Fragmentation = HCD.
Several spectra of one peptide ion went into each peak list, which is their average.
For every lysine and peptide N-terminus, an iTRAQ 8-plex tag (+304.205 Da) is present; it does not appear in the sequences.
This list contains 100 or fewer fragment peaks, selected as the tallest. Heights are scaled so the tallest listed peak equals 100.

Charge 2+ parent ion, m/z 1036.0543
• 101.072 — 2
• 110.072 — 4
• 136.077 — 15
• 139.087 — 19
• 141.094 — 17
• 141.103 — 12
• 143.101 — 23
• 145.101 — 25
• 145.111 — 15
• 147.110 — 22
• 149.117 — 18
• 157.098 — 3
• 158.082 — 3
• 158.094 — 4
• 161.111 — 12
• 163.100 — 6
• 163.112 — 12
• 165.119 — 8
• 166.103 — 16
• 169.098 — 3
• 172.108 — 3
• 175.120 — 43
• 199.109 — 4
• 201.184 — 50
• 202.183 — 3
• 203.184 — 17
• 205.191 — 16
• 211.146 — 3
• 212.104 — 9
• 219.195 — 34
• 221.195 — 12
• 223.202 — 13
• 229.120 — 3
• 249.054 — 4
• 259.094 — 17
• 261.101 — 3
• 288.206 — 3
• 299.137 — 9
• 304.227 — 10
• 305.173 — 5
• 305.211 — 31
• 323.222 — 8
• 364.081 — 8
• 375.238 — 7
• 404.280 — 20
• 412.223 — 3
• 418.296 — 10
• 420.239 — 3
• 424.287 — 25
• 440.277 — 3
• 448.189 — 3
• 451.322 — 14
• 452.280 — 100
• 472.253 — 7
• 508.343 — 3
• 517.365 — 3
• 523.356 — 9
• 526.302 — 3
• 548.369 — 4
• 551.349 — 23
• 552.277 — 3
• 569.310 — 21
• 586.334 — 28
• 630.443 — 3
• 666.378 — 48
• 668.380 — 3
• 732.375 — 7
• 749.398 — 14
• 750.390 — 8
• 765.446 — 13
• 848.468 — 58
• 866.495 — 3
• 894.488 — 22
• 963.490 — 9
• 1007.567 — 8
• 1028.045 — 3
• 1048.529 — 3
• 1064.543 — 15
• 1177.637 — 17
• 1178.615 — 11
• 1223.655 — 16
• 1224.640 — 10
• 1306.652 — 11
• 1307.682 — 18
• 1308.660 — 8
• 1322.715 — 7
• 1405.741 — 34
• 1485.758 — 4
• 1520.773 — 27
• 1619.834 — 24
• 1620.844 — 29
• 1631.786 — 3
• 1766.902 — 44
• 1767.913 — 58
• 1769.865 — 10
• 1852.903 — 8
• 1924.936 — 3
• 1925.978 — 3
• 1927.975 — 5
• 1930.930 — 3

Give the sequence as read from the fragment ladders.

The 2+ precursor at m/z 1036.0543 corresponds to a neutral mass of 2070.094 Da.

Series: y; read from: C-terminus; start: water plus a proton (19.018):
y1 175.120: +156.102 = R
y2 288.206: +113.086 = L/I
y3 375.238: +87.032 = S
y5 586.334: +211.096 = perhaps N + P (order unknown)
y6 749.398: +163.064 = Y
y7 848.468: +99.070 = V
y8 963.490: +115.022 = D
y9 1064.543: +101.053 = T
y10 1177.637: +113.094 = L/I
y12 1405.741: +228.104 = perhaps D + L/I, or E + V, or M + P, or N + N (order unknown)
y13 1520.773: +115.032 = D
y14 1619.834: +99.061 = V
How far from the last y ion to MH+? 451.27 = F with the terminal +304.21

b ladder from the N-terminus, baseline proton = 1.007:
b1 452.280: +451.273 = F with the terminal +304.21
b2 551.349: +99.069 = V
b3 666.378: +115.029 = D
b4 765.446: +99.068 = V
b5 894.488: +129.042 = E
b6 1007.567: +113.079 = L/I
b8 1223.655: +216.088 = perhaps C + L/I, or D + T, or E + S (order unknown)
b9 1322.715: +99.060 = V

So far the sequence reads FVDVELTDVY[gap 211.096]SLR, with masses in place of the unread parts. Mass does not tell L from I, so L stands for either.

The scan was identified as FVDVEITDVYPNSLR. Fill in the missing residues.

The gap of 211.096 is PN, calculated 211.096.
Peptide mass: 2070.094 Da (calculated).

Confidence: confident
Peak annotations: {"immonium Y": 136.077, "y1-NH3": 158.094, "y1": 175.120, "int. PN": 212.104, "int. VE": 229.120, "y2": 288.206, "int. PNS": 299.137, "intact tag": 305.211, "y3": 375.238, "int. PNSL": 412.223, "a1": 424.287, "b1": 452.280, "y4-NH3": 472.253, "a2": 523.356, "b2": 551.349, "y5-NH3": 569.310, "y5": 586.334, "b3": 666.378, "y6-NH3": 732.375, "y6": 749.398, "y6 iso1": 750.390, "b4": 765.446, "y7": 848.468, "a5": 866.495, "b5": 894.488, "y8": 963.490, "b6": 1007.567, "y9": 1064.543, "y10": 1177.637, "b8": 1223.655, "b8 iso1": 1224.640, "y11": 1306.652, "b9": 1322.715, "y12": 1405.741, "b10": 1485.758, "y13": 1520.773, "y14": 1619.834, "y14 iso1": 1620.844, "b13-NH3": 1766.902, "b13-NH3 iso1": 1767.913}